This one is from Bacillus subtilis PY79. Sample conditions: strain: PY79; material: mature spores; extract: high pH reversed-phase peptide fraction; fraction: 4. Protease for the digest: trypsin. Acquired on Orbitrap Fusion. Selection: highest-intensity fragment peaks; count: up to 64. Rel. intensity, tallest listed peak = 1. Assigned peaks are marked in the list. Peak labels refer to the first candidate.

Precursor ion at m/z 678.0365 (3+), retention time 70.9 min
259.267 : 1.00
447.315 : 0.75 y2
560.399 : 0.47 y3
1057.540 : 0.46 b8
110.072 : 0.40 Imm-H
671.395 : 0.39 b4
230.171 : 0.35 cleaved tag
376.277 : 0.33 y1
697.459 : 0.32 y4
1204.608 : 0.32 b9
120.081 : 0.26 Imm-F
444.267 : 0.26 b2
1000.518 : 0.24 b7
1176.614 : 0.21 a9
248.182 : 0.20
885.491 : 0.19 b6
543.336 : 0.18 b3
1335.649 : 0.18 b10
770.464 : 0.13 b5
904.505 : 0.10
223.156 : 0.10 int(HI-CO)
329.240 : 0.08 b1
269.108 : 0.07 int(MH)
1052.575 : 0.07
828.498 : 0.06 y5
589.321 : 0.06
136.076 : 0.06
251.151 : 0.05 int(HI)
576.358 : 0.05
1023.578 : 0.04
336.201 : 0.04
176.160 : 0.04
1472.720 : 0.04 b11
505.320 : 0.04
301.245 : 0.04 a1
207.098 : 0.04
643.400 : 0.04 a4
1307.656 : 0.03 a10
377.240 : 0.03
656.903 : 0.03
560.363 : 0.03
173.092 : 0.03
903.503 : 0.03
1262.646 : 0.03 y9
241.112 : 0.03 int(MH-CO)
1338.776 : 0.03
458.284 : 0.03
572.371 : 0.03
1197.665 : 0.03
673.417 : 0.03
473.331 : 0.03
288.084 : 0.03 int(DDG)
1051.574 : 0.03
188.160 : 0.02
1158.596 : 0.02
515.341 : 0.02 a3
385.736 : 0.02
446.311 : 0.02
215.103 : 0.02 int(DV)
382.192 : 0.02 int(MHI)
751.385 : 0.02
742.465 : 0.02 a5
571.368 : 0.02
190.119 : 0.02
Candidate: [TMT6plex]-VDVQVDDGFMHIAK[TMT6plex] (firm)
Modifications: a TMT 6/10/11-plex tag on the N-terminus and a TMT 6/10/11-plex tag on K14
Formula: C85[13C]8H148N20[15N]2O26S
Theoretical neutral mass: 2031.0865 Da
Matched intensity: 73%
Backbone bonds with an ion: 13 of 13
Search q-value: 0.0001
Source protein: Polyamine aminopropyltransferase (speE, P70998)
Protein's organism: Bacillus subtilis
Precursor neutral mass: 2031.088 Da